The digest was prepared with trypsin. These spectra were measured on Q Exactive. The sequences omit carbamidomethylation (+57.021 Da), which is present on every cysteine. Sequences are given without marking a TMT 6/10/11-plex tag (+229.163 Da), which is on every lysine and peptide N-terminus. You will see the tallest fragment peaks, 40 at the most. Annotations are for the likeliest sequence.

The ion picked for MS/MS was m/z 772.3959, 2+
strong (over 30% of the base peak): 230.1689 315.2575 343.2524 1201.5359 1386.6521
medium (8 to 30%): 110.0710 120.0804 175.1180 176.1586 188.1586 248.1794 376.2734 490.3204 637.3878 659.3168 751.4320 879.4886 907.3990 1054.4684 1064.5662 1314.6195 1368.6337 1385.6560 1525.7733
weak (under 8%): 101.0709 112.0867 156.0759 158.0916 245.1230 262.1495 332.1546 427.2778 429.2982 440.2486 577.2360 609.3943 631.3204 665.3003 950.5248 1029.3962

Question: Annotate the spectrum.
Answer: y1 = 175.1180, y2 = 262.1495, y6 = 665.3003, y8 = 907.3990, y9 = 1054.4684, y10 = 1201.5359, b1 = 343.2524, b2 = 490.3204, b3 = 637.3878, b4 = 751.4320, b5 = 879.4886, b6 = 950.5248, b7 = 1064.5662, y1-NH3 = 158.0916, y2-NH3 = 245.1230, y3-NH3 = 332.1546, y5-NH3 = 577.2360, a1 = 315.2575, a3 = 609.3943, imm. Q = 101.0709, imm. R-NH3 = 112.0867, imm. F = 120.0804, cleaved tag = 230.1689

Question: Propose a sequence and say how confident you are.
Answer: IFFNQANMSSR 99%

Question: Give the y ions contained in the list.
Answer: y1, y2, y6, y8, y9 and y10.